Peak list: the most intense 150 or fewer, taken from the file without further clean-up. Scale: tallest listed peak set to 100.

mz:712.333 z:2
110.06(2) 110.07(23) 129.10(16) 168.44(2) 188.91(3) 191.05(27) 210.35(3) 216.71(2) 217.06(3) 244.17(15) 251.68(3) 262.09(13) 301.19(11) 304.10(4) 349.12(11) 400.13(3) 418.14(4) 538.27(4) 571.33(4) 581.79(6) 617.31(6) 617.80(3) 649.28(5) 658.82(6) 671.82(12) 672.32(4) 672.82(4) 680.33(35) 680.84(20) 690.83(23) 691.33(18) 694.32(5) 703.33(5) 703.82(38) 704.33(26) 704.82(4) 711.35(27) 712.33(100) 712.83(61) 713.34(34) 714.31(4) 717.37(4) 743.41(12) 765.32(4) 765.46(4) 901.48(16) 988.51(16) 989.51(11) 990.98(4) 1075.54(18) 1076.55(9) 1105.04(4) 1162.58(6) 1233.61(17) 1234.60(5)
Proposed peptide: [Carbamyl]-M[Oxidation]ASSSGTATNRPGK - 0.98
Modifications: carbamylation on the N-terminus and oxidation on M1
Molecular formula: C54H94N20O23S
Monoisotopic mass: 1422.6521 Da
Explained intensity: 73%
Bond coverage: 8 of 13
Residues the ladder does not order: G6-T7, A8-T9, N10-R11, P12-K14
Identified fragments: 712.33 prec++, 712.83 prec++ isotope, 703.82 prec-NH3++, 680.33 prec-CH4SO++, 713.34 prec++ 2nd isotope, 191.05 b1+, 704.33 prec-NH3++ isotope, 680.84 prec-CH4SO++ isotope, 1075.54 y11+, 1233.61 y13+, 129.10 y1-H2O+, 901.48 y9+, 988.51 y10+, 262.09 b2+, 743.41 y7+, 301.19 y3+, 989.51 y10+ isotope, 349.12 b3+, 1076.55 y11+ isotope, 617.31 y13++, 581.79 y12++, 1162.58 y12+, 703.33 prec-H2O++, 1234.60 y13+ isotope, 418.14 b4-H2O+, 538.27 y11++, 571.33 y5+

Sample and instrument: Biological source: Homo sapiens. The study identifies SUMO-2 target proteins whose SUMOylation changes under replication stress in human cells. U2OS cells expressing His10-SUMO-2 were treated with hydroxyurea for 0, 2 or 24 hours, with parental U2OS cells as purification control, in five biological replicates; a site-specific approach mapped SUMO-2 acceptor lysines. Experimental condition: strain: U2OS; treatment: untreated; time: 0 h; extract: His10-SUMO-2 conjugate purification (denaturing). Cleavage enzyme: trypsin. For these spectra the fragmentation method was HCD.